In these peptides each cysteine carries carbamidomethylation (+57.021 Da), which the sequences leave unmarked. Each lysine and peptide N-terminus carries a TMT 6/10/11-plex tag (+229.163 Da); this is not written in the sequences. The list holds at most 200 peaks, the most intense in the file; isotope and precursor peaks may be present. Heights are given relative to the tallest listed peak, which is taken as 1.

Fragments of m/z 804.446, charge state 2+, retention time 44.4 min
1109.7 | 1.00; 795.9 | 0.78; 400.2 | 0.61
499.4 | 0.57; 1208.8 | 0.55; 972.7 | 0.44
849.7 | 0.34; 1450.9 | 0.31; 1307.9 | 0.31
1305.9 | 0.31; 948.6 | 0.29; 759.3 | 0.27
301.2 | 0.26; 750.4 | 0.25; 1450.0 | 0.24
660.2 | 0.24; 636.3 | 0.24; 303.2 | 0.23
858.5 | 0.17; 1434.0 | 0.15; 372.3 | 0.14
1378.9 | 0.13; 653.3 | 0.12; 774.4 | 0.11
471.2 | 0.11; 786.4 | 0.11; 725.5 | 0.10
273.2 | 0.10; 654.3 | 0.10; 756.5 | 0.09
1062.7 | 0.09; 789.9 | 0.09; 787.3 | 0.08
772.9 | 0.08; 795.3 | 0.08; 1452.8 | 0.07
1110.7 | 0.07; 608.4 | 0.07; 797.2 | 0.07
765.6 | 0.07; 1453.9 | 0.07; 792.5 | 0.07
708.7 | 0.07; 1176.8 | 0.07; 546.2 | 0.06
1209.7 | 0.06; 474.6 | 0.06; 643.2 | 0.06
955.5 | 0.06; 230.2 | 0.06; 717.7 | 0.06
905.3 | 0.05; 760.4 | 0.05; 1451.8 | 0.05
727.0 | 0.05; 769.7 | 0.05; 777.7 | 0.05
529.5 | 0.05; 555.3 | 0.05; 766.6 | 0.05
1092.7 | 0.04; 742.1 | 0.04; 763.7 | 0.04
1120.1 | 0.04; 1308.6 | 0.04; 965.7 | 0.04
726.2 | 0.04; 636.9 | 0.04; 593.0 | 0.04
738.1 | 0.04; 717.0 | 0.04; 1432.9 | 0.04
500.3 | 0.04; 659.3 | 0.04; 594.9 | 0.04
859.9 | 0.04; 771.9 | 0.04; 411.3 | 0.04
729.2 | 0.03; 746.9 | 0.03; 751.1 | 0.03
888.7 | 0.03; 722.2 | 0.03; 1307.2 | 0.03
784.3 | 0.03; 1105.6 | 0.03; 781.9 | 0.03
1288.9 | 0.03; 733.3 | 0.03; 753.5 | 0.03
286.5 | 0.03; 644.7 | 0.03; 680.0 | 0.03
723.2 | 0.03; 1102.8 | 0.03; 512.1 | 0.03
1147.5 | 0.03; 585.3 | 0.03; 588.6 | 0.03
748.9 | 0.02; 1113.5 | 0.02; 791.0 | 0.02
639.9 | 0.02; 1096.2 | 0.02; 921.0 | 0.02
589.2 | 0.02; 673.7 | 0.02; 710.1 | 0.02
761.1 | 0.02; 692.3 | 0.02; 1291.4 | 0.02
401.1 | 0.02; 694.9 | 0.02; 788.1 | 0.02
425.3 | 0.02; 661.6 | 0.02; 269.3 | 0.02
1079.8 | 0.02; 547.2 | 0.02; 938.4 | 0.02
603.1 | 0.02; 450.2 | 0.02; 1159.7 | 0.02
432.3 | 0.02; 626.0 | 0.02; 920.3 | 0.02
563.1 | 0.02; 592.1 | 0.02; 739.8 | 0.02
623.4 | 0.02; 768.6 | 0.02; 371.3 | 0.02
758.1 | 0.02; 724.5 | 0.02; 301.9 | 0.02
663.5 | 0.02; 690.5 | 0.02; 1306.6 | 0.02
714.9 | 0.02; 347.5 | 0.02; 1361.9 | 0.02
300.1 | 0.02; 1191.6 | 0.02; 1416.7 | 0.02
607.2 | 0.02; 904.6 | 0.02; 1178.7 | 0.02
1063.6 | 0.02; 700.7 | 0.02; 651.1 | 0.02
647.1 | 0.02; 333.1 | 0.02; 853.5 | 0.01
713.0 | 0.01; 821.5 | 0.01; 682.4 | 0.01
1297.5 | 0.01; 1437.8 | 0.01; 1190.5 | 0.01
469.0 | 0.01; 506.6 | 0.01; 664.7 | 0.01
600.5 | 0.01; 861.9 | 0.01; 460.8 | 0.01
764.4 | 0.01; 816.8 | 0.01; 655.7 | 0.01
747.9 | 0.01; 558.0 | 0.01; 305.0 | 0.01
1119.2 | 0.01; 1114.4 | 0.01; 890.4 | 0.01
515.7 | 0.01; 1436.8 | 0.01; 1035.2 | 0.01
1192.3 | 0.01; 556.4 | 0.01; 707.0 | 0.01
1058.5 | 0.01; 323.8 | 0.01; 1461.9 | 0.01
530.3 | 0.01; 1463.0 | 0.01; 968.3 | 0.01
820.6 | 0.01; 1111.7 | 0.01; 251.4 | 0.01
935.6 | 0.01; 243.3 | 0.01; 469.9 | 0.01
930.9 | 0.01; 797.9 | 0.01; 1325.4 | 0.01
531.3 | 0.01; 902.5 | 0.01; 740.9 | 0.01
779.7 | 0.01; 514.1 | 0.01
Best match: AVVHNVVNNEQR
How sure: high, 99%
Other contenders: none
Monoisotopic mass: 1606.8742 Da; Backbone bonds with an ion: 11 of 11; Source protein: 77 kDa echinoderm microtubule-associated protein (PAPYR_3191, A0ABQ8UN01); Position in protein: 105-116; Measured neutral mass: 1606.877 Da; Residues the ladder does not order: none
Fragment matches:
y9 1109.7
b2 400.2
b3 499.4
y10 1208.8
y8 972.7
b6 849.7
y11 1307.9
b10 1305.9
b7 948.6
y6 759.3
b1 301.2
b5 750.4
y5 660.2
b4 636.3
y2 303.2
y7 858.5
b11 1434.0
a2 372.3
a3 471.2
a1 273.2
b8 1062.7
y9 isotope 1110.7
a4 608.4
b9 1176.8
y4 546.2
y10 isotope 1209.7
y8-NH3 955.5
y6 isotope 760.4
b3 isotope 500.3
b5-NH3 733.3
b2 isotope 401.1
y4 isotope 547.2
b8 isotope 1063.6

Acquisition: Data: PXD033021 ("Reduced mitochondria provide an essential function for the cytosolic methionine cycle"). Sample species: Paratrimastix pyriformis. The sample: material: cells; tmt channels: differential centrifugation subcellular fractions (LOPIT). Proteolytic enzyme: trypsin. Which instrument and fragmentation? Orbitrap Fusion and CID. Fragments were measured at unit resolution, so match them within 0.5 m/z.